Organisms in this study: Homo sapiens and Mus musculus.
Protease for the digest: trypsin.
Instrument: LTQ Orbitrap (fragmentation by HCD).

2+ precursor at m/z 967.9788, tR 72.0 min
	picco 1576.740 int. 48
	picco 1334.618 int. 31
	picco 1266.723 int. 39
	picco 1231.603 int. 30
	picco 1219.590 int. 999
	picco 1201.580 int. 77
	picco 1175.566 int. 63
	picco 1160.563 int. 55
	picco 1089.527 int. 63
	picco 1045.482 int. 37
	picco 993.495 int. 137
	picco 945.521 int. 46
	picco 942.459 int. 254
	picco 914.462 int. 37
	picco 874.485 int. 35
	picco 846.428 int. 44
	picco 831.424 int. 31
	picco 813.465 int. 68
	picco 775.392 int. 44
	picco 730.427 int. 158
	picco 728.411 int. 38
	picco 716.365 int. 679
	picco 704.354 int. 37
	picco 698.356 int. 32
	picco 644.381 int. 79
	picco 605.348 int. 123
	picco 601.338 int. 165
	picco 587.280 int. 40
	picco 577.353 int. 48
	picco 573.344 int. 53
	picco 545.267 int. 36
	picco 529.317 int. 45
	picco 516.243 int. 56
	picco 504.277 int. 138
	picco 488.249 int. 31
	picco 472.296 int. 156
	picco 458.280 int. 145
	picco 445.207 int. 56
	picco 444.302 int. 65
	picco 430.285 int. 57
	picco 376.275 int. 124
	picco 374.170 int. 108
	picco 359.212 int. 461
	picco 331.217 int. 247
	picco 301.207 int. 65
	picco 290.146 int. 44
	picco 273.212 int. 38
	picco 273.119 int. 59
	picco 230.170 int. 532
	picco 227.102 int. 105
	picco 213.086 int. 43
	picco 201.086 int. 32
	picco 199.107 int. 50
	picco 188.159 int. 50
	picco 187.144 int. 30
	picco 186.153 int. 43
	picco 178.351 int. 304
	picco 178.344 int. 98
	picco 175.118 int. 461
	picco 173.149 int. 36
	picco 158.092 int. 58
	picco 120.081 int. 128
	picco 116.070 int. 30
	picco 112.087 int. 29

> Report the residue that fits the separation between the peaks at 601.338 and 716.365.
The gap amounts to 115.027; the matching residue is aspartate (D) at residue mass 115.027.

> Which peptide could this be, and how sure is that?
1. (tmt)-ELEDPEFAAAETLDR (0.99)

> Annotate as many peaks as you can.
175.12 (y1); 290.15 (y2); 504.28 (y4); 704.35 (y6); 775.39 (y7); 846.43 (y8); 993.50 (y9); 1219.59 (y11); 1334.62 (y12); 1576.74 (y14); 359.21 (b1); 472.30 (b2); 601.34 (b3); 716.37 (b4); 942.46 (b6); 1089.53 (b7); 1160.56 (b8); 1231.60 (b9); 158.09 (y1-NH3); 273.12 (y2-NH3); 488.25 (y9-H2O++); 1201.58 (y11-H2O); 698.36 (b4-H2O); 331.22 (a1); 444.30 (a2); 573.34 (a3); 914.46 (a6); 199.11 (internal PE-CO); 201.09 (internal AE); 213.09 (internal DP); 227.10 (internal PE); 374.17 (internal PEF); 445.21 (internal PEFA); 516.24 (internal PEFAA); 587.28 (internal PEFAAA); 112.09 (Imm-R-NH3); 120.08 (Imm-F); 230.17 (intact tag)

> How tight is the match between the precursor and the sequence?
The calculated m/z is 967.9809, so the error is -2.1 ppm.

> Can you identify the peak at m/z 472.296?
That's b2 at m/z 472.296, in other words the first 2 residues (EL), charge 1+.

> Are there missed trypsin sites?
No missed sites.